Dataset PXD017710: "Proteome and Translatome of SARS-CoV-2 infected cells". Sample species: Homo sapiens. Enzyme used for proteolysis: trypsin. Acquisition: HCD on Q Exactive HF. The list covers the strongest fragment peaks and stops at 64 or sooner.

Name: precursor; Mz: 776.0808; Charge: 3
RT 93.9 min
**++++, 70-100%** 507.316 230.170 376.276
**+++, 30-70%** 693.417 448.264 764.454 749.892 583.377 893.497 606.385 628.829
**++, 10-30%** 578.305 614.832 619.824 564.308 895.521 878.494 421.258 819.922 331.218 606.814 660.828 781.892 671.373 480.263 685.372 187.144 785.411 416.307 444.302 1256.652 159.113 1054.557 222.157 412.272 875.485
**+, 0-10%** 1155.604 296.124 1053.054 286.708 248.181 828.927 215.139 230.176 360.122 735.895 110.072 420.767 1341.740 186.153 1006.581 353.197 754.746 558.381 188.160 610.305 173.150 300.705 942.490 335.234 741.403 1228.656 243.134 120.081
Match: [+229.1629]-TIRPM[+15.9949]DMETIEASVMK[+229.1629], 0.98
Mods: a TMT 6/10/11-plex tag on the N-terminus, oxidation on M5 and a TMT 6/10/11-plex tag on K16
Formula: C93[13C]8H174N22[15N]2O31S3
Monoisotopic mass: 2325.2148 Da
Error: +2.5 ppm
Matched intensity: 57%
Bond coverage: 12 of 15
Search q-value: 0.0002
Taxon: Homo sapiens
Annotation: 187.144 is TI-CO internal | 215.139 is TI internal | 230.170 is cleaved tag | 243.134 is IE internal | 300.705 is b3^2 | 331.218 is b1 | 360.122 is PM[+15.9949]D internal | 376.276 is y1 | 416.307 is a2 | 444.302 is b2 | 480.263 is b6^2 | 507.316 is y2 | 583.377 is b3-NH3 | 606.385 is y3 | 610.305 is b8^2 | 660.828 is b9^2 | 693.417 is y4 | 754.746 is precursor-CH4SO^3 | 764.454 is y5 | 781.892 is b11^2 | 875.485 is y6-H2O | 893.497 is y6 | 895.521 is b6-CH4SO | 942.490 is b6-NH3 | 1006.581 is y7 | 1155.604 is b8-CH4SO | 1256.652 is b9-CH4SO